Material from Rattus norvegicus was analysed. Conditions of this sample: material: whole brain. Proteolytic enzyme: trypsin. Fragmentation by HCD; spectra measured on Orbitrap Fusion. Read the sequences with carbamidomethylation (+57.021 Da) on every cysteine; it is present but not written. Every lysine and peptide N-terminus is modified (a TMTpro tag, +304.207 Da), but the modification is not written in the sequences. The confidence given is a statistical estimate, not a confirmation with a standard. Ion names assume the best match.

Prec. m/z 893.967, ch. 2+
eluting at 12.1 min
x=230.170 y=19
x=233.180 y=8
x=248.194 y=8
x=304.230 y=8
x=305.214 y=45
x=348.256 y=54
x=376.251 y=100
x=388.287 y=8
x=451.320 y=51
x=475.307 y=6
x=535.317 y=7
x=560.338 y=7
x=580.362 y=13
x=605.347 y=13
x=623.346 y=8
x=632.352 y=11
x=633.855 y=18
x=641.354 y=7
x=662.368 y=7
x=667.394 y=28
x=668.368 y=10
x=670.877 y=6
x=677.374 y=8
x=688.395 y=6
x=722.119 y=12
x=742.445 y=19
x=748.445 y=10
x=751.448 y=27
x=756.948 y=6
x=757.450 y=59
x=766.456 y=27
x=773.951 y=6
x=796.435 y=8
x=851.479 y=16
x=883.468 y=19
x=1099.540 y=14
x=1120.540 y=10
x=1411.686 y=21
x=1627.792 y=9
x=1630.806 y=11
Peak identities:
305.214,whole tag
348.256,a1+
376.251,b1+
451.320,y1+
560.338,b3+
580.362,y2+
667.394,y3+
688.395,b4+
796.435,y4+
883.468,y5+
1099.540,y7+
1120.540,b8+
1411.686,y10+
Best match: APSQSESESEK
Confidence: confident, 99%
Chemical formula: C62[13C]14H125N15[15N]4O29
Monoisotopic mass: 1785.9242 Da
Intensity explained: 51%
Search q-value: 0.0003
Protein: Multiple PDZ domain protein (Mpdz, O55164)
Protein's organism: Rattus norvegicus
Neutral mass: 1785.919 Da
Order not fixed by the main ion series: P2-S3, S5-E6